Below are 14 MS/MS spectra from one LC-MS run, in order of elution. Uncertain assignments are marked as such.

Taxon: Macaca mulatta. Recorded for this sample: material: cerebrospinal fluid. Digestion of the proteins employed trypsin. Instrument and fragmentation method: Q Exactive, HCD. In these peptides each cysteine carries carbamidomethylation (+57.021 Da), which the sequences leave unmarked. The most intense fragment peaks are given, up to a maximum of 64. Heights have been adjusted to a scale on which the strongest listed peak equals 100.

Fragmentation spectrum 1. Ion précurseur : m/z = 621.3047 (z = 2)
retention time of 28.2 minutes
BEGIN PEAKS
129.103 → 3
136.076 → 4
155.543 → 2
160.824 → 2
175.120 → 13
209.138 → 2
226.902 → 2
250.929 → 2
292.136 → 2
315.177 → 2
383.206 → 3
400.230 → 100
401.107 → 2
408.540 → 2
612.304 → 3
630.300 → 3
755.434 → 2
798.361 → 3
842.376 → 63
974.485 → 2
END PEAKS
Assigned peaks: y1 +R = 175.120, y3 +PQ = 400.230, y5 +PD = 612.304, b3 +TGR = 315.177, b5 +WE = 630.300, b7 +PD = 842.376, y3-NH3 = 383.206
Likeliest peptide: TGRWEPDPQR (fairly high)
PTMs: none | Explained intensity: 86% | Backbone bonds with an ion: 4 of 9 | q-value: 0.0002 | Residues the ladder does not order: T1-R3, W4-E5, P6-D7, P8-Q9

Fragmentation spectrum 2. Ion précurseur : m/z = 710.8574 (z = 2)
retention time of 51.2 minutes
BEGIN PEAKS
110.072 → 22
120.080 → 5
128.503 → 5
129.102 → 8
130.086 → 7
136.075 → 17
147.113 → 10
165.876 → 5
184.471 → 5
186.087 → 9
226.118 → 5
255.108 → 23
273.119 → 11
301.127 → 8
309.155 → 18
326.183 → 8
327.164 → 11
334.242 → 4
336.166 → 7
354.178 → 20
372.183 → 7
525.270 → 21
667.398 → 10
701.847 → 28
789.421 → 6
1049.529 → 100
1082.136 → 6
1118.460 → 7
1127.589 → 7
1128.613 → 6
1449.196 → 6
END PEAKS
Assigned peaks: y1 +K = 147.113, y8 = 789.421, y10 +PY = 1049.529, y10++ = 525.270, b2 +QG = 186.087, b3 +S = 273.119, b4 +V = 372.183, y1-H2O = 129.102, y1-NH3 = 130.086, b3-H2O = 255.108, b4-H2O = 354.178, p-H2O++ = 701.847, Imm-Y = 136.075
Likeliest peptide: QGSVPYNSVTGPSK (fairly high)
PTMs: none | Explained intensity: 65% | Backbone bonds with an ion: 5 of 13 | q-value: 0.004 | Residues the ladder does not order: Q1-G2, P5-Y6, N7-S13

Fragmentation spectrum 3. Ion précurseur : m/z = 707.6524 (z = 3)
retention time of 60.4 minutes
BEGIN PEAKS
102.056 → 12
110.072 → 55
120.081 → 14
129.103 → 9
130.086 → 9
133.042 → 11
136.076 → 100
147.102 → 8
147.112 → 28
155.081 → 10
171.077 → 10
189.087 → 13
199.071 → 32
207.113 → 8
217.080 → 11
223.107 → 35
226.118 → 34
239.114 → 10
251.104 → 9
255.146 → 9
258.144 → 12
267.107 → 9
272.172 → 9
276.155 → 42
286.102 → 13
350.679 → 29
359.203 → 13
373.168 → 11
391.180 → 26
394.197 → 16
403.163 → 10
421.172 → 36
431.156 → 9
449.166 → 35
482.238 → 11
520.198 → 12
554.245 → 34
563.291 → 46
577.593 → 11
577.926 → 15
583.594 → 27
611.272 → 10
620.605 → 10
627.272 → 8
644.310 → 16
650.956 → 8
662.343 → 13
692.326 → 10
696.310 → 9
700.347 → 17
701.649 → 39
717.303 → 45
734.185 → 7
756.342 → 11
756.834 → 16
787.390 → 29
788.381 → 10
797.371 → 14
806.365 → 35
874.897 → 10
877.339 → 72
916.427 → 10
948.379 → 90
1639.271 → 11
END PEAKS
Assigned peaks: y2 +PR = 272.172, y3 +S = 359.203, y5 +GF = 563.291, y6 +H = 700.347, y6++ = 350.679, y7 +S = 787.390, y7++ = 394.197, y8 +E = 916.427, y14++ = 806.365, y15++ +H = 874.897, b4 = 373.168, b6 +HT = 611.272, b8 +VS = 797.371, y2-NH3 = 255.146, b2-H2O = 155.081, b3-H2O = 226.118, b7-H2O = 692.326, p-H2O+++ = 701.649, Imm-E = 102.056, Imm-H = 110.072, Imm-F = 120.081, Imm-C(cam) = 133.042
Likeliest peptide: ATAEHTVSFTCESHGFSPR (high)
PTMs: only the fixed ones | Explained intensity: 33% | Backbone bonds with an ion: 10 of 18 | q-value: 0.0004 | Residues the ladder does not order: A1-E4, V7-S8, F9-C11, G15-F16, P18-R19
Probable co-eluting peptide: ESSYACYYDEK (2+, m/z 707.78): y1 = 147.112, b2 = 217.080, y2 = 276.155, y3 = 391.180, y4 = 554.245, y5 = 717.303, y6 = 877.339, y7 = 948.379

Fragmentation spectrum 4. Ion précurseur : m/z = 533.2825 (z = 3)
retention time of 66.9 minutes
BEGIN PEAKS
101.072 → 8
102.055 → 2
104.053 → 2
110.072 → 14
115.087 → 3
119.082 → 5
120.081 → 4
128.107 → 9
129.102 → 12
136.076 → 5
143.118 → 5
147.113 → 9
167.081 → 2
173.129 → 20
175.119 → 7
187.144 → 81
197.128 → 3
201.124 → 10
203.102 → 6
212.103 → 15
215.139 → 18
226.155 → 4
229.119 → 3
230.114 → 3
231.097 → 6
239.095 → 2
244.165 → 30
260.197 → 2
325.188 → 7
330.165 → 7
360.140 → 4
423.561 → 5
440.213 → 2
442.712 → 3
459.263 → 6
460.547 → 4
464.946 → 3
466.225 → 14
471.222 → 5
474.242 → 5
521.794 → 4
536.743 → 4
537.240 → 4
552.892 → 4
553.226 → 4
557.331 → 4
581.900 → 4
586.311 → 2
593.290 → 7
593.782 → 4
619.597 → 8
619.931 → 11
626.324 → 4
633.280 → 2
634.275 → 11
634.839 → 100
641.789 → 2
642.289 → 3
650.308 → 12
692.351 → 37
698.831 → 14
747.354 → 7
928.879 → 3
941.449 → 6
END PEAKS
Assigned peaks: y1 +R = 175.119, y4 +GVQ = 459.263, y9++ = 521.794, y10++ +E = 586.311, y11++ +P = 634.839, y11+++ = 423.561, y12++ +D = 692.351, b2 +TL = 215.139, b3 +D = 330.165, y11-NH3++ = 626.324, b2-H2O = 197.128, a2 = 187.144, int LD-CO = 201.124, int LD = 229.119, Imm-Q = 101.072, Imm-E = 102.055
Likeliest peptide: TLDPERLGQEGVQR (fairly high)
PTMs: none | Explained intensity: 48% | Backbone bonds with an ion: 6 of 13 | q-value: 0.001 | Residues the ladder does not order: T1-L2, R6-E10, G11-Q13

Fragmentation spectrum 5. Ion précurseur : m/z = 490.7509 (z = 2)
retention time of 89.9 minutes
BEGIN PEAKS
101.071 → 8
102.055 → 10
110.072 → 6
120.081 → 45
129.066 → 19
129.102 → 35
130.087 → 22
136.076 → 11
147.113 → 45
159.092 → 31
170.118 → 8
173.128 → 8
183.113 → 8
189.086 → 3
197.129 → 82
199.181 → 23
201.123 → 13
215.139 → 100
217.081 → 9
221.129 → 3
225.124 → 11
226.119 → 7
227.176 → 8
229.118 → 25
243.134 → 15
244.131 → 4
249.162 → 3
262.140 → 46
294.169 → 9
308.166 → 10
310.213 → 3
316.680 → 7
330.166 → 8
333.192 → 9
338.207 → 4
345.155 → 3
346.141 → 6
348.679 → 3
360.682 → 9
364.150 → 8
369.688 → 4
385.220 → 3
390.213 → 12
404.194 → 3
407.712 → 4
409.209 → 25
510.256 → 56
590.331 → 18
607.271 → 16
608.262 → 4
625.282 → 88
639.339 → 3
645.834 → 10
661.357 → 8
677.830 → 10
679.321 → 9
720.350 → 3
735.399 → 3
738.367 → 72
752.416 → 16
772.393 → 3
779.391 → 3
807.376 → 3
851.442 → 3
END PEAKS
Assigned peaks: y1 +K = 147.113, y2 +D = 262.140, y3 +F = 409.209, y4 +T = 510.256, y5 +D = 625.282, y6 +L = 738.367, y6++ = 369.688, b2 +EI = 243.134, y1-H2O = 129.102, y1-NH3 = 130.087, y2-H2O = 244.131, y5-H2O = 607.271, y5-NH3 = 608.262, y6-H2O = 720.350, y6-H2O++ = 360.682, b2-H2O = 225.124, b3-H2O = 338.207, a1 = 102.055, a2 = 215.139, int DT-CO = 189.086, int IL-CO = 199.181, int LD-CO = 201.123, int DT = 217.081, int IL = 227.176, int LD = 229.118, int LDT = 330.166, int DTF-H2O = 346.141, int DTF = 364.150, Imm-F = 120.081
Likeliest peptide: EILDTFDK (high)
PTMs: none | Explained intensity: 67% | Backbone bonds with an ion: 6 of 7 | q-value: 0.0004 | Residues the ladder does not order: E1-I2

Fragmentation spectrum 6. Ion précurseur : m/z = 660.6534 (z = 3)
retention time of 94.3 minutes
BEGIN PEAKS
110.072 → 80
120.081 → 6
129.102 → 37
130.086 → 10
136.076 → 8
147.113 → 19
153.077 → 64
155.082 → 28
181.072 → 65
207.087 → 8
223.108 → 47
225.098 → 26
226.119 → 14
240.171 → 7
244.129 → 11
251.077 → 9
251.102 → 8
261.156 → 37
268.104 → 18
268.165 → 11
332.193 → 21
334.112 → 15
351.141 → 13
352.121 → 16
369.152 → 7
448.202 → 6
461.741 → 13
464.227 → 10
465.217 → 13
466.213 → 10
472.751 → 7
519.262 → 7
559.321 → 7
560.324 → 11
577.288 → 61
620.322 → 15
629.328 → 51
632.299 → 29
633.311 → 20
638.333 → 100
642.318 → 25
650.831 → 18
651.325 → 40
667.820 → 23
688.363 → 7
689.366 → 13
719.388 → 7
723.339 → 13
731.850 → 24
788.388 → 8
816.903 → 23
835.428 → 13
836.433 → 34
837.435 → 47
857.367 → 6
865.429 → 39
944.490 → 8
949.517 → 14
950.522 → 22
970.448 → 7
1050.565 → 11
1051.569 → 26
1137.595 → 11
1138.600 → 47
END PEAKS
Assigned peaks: y7++ = 461.741, y10++ +PED = 632.299, y11++ +A = 667.820, y12++ +Q = 731.850, y13++ +I = 788.388, y14++ +G = 816.903, y15++ +P = 865.429, y15+++ = 577.288, b2 +SY = 251.102, y12-NH3++ = 723.339, a2 = 223.108, Imm-Y = 136.076
Likeliest peptide: SYPGIQAPEDLEGERYR (high)
PTMs: none | Explained intensity: 21% | Backbone bonds with an ion: 7 of 16 | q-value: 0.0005 | Residues the ladder does not order: S1-Y2, P8-D10, L11-R17

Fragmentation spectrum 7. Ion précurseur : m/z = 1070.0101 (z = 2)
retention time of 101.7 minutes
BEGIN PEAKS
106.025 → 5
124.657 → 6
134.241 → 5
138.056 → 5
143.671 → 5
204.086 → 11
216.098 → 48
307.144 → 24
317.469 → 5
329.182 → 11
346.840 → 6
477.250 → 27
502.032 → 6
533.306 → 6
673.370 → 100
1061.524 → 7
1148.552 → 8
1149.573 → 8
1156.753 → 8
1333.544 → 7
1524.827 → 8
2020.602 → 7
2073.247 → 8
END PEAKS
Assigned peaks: y2 +CK = 307.144, y4 +GL = 477.250, y6 +PV = 673.370, y10 = 1061.524, y11 +S = 1148.552, b2 +SQ = 216.098, b3 +I = 329.182
Likeliest peptide: SQISSCSLQSSDSVPVGLCK (fairly high)
PTMs: only the fixed ones | Explained intensity: 68% | Backbone bonds with an ion: 7 of 19 | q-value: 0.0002 | Residues the ladder does not order: S1-Q2, S4-Q9, S11-V14, P15-V16, G17-L18, C19-K20

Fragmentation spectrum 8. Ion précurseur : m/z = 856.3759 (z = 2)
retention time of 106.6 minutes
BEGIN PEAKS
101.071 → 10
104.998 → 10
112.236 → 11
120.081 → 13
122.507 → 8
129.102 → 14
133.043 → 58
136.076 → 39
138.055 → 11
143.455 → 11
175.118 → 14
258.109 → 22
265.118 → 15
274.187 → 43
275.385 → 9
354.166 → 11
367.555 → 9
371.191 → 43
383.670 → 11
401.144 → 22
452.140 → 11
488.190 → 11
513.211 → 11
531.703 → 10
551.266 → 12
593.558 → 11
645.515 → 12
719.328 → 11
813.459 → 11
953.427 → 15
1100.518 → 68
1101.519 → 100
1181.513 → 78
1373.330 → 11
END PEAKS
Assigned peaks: y1 +R = 175.118, y2 +V = 274.187, y9 = 953.427, y11 +PM = 1181.513, b2 +QE = 258.109, b3 +L = 371.191, b3-NH3 = 354.166, b4-H2O = 513.211, a1 = 101.071, Imm-F = 120.081, Imm-C(cam) = 133.043
Likeliest peptide: QELCPMGTGSDFDVR (fairly high)
PTMs: only the fixed ones | Explained intensity: 42% | Backbone bonds with an ion: 6 of 14 | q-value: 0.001 | Residues the ladder does not order: Q1-E2, P5-M6, G7-D13

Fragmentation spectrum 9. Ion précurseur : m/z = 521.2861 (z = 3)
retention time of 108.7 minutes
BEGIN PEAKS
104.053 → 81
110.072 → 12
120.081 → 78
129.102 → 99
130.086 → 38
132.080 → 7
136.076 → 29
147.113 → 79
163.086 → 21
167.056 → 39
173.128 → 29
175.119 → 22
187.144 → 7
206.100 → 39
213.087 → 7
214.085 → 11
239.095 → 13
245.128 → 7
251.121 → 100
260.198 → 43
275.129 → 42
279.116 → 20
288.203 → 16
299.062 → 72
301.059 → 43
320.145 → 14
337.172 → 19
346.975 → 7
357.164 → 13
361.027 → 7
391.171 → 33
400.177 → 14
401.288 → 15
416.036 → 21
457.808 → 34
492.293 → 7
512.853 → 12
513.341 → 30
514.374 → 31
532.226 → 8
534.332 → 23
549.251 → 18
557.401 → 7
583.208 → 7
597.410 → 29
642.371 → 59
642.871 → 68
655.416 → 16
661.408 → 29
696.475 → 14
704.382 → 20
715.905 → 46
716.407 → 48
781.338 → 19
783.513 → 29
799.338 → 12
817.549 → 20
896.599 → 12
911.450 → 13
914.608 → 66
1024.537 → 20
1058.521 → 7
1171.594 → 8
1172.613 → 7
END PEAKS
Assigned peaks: y1 +K = 147.113, y2 +L = 260.198, y3++ +L = 187.144, y5 +IA = 557.401, y10++ = 534.332, y12++ +SE = 642.371, y13++ +F = 715.905, b2 +MF = 279.116, y1-H2O = 129.102, y1-NH3 = 130.086, a2 = 251.121, Imm-M = 104.053, Imm-F = 120.081, y12++ M+1 = 642.871, y13++ M+1 = 716.407
Likeliest peptide: MFSEPARADIALLK (high)
PTMs: none | Explained intensity: 44% | Backbone bonds with an ion: 7 of 13 | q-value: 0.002 | Residues the ladder does not order: S3-E4, P5-D9, I10-A11
Probable co-eluting peptide: KPFLLLAIK (2+, m/z 521.86): b7 = 783.513, y7 = 817.549, b8 = 896.599, y8 = 914.608

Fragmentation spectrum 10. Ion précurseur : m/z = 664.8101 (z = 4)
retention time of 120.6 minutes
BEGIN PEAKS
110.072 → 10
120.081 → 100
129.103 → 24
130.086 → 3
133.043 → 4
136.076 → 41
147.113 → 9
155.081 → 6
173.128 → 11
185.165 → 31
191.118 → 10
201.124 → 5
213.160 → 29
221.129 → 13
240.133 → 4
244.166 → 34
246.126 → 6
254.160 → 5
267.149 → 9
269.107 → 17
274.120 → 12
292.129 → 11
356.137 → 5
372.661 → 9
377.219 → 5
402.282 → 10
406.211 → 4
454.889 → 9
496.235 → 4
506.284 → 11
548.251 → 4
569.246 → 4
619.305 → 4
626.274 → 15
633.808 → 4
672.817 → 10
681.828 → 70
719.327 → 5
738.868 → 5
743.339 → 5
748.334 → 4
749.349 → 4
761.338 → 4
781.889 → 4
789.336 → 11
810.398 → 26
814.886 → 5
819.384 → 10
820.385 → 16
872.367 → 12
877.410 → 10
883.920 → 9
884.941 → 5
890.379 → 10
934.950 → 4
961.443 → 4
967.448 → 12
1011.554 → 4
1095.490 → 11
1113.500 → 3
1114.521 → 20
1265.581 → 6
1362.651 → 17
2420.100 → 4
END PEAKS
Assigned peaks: y1 +K = 147.113, y3 +RV = 402.282, y7 = 877.410, y9 +SM = 1095.490, y9++ = 548.251, y12 +PGL = 1362.651, y12++ = 681.828, y12+++ = 454.889, y14++ +SL = 781.889, y15++ +G = 810.398, y16++ +F = 883.920, b2 +MH = 269.107, b3 +S = 356.137, b5 +VN = 569.246, b6 +G = 626.274, b7 +Y = 789.336, b8 +T = 890.379, y1-H2O = 129.103, y1-NH3 = 130.086, y12-H2O++ = 672.817, b8-H2O = 872.367, a7 = 761.338, int PG = 155.081, int SL-CO = 173.128, int SL = 201.124, int FGS-H2O = 274.120, int FGS = 292.129, Imm-H = 110.072, Imm-F = 120.081, Imm-C(cam) = 133.043, Imm-Y = 136.076
Likeliest peptide: MHSVNGYTFGSLPGLSMCAEDRVK (fairly high)
PTMs: only the fixed ones | Explained intensity: 62% | Backbone bonds with an ion: 13 of 23 | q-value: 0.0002 | Residues the ladder does not order: M1-H2, V4-N5, S11-L12, P13-L15, S16-M17, C18-D21, R22-V23

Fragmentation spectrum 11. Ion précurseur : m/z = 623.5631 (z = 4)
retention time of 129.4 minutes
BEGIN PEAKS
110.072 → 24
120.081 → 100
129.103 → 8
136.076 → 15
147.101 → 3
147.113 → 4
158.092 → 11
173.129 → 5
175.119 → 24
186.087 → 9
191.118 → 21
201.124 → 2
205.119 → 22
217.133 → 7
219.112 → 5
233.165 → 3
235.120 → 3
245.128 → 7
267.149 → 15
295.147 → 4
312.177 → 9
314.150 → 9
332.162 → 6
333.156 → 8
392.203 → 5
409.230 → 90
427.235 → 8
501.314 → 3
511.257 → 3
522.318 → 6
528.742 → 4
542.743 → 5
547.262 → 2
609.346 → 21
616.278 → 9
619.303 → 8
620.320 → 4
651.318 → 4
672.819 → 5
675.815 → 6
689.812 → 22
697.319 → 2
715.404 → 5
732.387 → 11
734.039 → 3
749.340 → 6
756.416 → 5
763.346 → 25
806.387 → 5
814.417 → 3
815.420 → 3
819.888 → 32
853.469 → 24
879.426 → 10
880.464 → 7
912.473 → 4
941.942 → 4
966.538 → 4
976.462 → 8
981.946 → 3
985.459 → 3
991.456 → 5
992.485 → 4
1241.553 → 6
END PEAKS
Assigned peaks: y1 +R = 175.119, y2 +H = 312.177, y3 +P = 409.230, y3++ = 205.119, y4 +L = 522.318, y5 +S = 609.346, y6 +F = 756.416, y7 +P = 853.469, y7++ = 427.235, y8 +L = 966.538, b2 +FF = 295.147, b5 +ARE = 651.318, b8 +PQD = 991.456, b10 +SY = 1241.553, b11++ +H = 689.812, b12++ +F = 763.346, b13++ +L = 819.888, b15++ +PF = 941.942, b16++ +S = 985.459, y1-NH3 = 158.092, y3-NH3 = 392.203, b16-H2O++ = 976.462, a2 = 267.149, p-NH3++++ = 619.303, int SL-CO = 173.129, int FA-CO = 191.118, int SL = 201.124, int PF-CO = 217.133, int FA = 219.112, int PH = 235.120, int PF = 245.128, int PFS-H2O = 314.150, int PFS = 332.162, Imm-H = 110.072, Imm-F = 120.081, Imm-Y = 136.076
Likeliest peptide: FFAREPQDSYHFLPFSLPHR (high)
PTMs: none | Explained intensity: 80% | Backbone bonds with an ion: 13 of 19 | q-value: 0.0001 | Residues the ladder does not order: A3-E5, P6-D8, S9-Y10

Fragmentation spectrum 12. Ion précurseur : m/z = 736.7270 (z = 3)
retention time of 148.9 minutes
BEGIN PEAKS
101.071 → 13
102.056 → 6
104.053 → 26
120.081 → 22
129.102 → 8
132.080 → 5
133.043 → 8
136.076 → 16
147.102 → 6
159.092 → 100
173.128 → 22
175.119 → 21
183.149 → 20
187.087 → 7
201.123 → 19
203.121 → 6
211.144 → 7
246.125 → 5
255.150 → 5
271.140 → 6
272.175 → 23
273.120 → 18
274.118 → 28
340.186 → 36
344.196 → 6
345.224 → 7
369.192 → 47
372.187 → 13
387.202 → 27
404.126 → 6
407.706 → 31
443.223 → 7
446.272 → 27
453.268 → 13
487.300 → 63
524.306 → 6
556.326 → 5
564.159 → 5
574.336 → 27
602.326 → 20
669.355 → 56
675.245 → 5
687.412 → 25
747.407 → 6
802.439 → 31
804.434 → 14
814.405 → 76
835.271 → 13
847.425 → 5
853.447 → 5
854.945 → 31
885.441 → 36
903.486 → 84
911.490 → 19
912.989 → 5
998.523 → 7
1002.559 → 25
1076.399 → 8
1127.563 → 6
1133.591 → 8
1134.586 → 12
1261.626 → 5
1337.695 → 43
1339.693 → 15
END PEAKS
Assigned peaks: y4 = 487.300, y5 +D = 602.326, y7 +PD = 814.405, y7++ = 407.706, y8 +A = 885.441, y8++ = 443.223, y9 +I = 998.523, y10 +E = 1127.563, y12 +PI = 1337.695, y12++ = 669.355, y14++ +GV = 747.407, y15++ +N = 804.434, y16++ +T = 854.945, y17++ +L = 911.490, b2 +IS = 201.123, b3 +W = 387.202, y1-H2O = 129.102, b3-H2O = 369.192, b8-H2O = 853.447, a2 = 173.128, int PI-CO = 183.149, int PI = 211.144, int SW-CO = 246.125, int NGV = 271.140, int TNG = 273.120, int SW = 274.118, int PIE = 340.186, int TNGV = 372.187, int PIEI = 453.268, int PIEIA = 524.306, Imm-E = 102.056, Imm-W = 159.092
Likeliest peptide: ISWLTNGVPIEIAPDDPSRK (high)
PTMs: none | Explained intensity: 62% | Backbone bonds with an ion: 12 of 19 | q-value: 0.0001 | Residues the ladder does not order: I1-S2, G7-V8, P9-I10, P14-D15, P17-K20

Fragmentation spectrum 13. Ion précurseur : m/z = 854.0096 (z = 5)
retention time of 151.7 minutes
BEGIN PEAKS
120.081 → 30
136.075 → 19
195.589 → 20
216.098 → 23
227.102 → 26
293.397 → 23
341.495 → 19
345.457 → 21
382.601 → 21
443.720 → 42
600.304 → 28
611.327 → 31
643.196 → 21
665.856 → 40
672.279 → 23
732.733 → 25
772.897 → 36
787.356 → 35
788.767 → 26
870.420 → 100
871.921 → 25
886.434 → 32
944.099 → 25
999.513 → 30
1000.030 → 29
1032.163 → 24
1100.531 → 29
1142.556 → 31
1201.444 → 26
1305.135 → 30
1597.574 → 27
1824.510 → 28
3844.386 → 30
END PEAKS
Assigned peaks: y12++ = 665.856, y14++ +VD = 772.897, b7 = 787.356, b8 +V = 886.434, b10 +VD = 1100.531, Imm-F = 120.081, Imm-Y = 136.075
Likeliest peptide: TPEVTCVVVDVSQEDPEVQFNWYVDGAEVHHAQTKPR (low)

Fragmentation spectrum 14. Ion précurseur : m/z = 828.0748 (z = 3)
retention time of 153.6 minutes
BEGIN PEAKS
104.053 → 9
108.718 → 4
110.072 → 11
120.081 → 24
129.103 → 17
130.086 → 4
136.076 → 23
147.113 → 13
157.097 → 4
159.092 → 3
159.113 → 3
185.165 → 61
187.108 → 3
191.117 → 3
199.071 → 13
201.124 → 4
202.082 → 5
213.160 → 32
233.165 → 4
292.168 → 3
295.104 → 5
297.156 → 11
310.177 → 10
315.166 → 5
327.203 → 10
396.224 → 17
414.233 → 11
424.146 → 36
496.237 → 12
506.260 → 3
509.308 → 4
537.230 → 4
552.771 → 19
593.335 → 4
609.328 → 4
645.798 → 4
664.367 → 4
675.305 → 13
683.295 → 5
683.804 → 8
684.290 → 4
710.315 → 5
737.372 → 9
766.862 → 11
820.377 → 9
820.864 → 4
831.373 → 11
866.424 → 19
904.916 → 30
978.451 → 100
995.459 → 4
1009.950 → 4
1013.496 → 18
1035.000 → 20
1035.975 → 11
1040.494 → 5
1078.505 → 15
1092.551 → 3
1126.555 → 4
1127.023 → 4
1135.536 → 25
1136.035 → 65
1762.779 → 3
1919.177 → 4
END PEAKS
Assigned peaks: y9++ = 552.771, y11++ +AD = 645.798, y12++ +E = 710.315, y13++ +L = 766.862, y14++ +E = 831.373, y15++ +F = 904.916, y16++ +F = 978.451, y17++ +I = 1035.000, y18++ +S = 1078.505, y19++ +N = 1135.536, b2 +VL = 213.160, b3 +N = 327.203, b4 +S = 414.233, y19-NH3++ = 1127.023, b3-NH3 = 310.177, b4-H2O = 396.224, b5-H2O = 509.308, a2 = 185.165, int SI = 201.124, int NS = 202.082, int LNS-H2O = 297.156, int LNS = 315.166, Imm-F = 120.081, y19++ M+1 = 1136.035
Likeliest peptide: VLNSIFFELEADEREPTESTR (high)
PTMs: none | Explained intensity: 61% | Backbone bonds with an ion: 10 of 20 | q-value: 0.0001 | Residues the ladder does not order: V1-L2, A11-D12, E13-R21